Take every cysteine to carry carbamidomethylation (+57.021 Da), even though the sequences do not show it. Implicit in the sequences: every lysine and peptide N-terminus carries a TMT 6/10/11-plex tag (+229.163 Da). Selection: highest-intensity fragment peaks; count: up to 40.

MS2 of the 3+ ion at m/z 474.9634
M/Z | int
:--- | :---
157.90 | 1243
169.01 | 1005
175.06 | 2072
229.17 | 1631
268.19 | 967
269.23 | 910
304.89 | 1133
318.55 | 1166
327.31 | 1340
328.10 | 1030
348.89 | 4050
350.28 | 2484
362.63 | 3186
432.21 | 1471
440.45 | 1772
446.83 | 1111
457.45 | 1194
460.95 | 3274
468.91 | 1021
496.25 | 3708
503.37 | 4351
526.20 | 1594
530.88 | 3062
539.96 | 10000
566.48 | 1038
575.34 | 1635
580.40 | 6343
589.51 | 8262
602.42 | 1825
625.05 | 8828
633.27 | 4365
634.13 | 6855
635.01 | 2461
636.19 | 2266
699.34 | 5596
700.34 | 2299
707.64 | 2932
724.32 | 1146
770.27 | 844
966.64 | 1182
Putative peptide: ARPVAPVASVAR
Confidence in the match: very strong
Alternative assignments: none close
Molecular formula: C60[13C]4H112N19[15N]O16; Explained intensity: 66%; Bond coverage: 9 of 11; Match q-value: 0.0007; Source protein: Acylpeptide hydrolase (Apeh, A0A0A6YXV0); Neutral mass: 1421.868 Da; Order not fixed by the main ion series: A1-R2, P3-V4
Interpreted peaks: 175.06 (y1+), 229.17 (b2++ or y2-NH3+), 327.31 (b4++), 350.28 (y7++), 362.63 (b5++), 432.21 (y4+), 460.95 (b7++), 468.91 (p-H2O+++), 496.25 (b8++), 503.37 (y5+), 530.88 (b9-H2O++), 539.96 (b9++), 580.40 (b10-H2O++), 589.51 (b10++), 602.42 (y6+), 625.05 (b11++), 699.34 (y7+), 700.34 (y7+ iso1), 724.32 (b5+), 770.27 (y8+), 966.64 (y10+)

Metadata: Species listed for the study: Homo sapiens and Mus musculus. The sample: material: sorted blood reticulocytes; method: TMT multiplexed, SPS-MS3 with FAIMS; fraction: BPRP fraction 04. Proteins were digested with trypsin. Method used for fragmentation: CID. Fragment m/z values are accurate only to about 0.5.